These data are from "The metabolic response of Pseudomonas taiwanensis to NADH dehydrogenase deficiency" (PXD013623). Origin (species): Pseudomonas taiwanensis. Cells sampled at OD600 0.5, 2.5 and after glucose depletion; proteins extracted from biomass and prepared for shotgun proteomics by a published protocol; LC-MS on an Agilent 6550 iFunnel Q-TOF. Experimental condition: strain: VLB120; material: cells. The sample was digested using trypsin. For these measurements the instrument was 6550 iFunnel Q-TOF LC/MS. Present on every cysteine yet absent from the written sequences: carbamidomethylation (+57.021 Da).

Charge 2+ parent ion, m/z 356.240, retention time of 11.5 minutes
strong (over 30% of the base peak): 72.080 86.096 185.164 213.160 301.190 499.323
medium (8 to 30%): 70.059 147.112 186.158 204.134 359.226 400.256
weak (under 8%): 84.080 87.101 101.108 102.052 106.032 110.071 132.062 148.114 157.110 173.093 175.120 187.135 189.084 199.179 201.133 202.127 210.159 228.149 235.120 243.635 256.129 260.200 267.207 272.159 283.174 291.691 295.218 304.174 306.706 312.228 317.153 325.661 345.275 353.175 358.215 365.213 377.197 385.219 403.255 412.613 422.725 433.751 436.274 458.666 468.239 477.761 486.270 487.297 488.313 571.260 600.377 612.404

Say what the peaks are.
y1 +K = 147.112, y2 +G = 204.134, y3 +P = 301.190, y4 +V = 400.256, y5 +V = 499.323, y6 +I = 612.404, y6 2+ = 306.706, b2 +VI = 213.160, b3 +V = 312.228, y3-H2O = 283.174, a2 = 185.164, immonium V = 72.080, immonium K-NH3 = 84.080, immonium L/I = 86.096, immonium K = 101.108, immonium L/I M+1 = 87.101

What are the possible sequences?
1) VIVVPGK: firm, 99%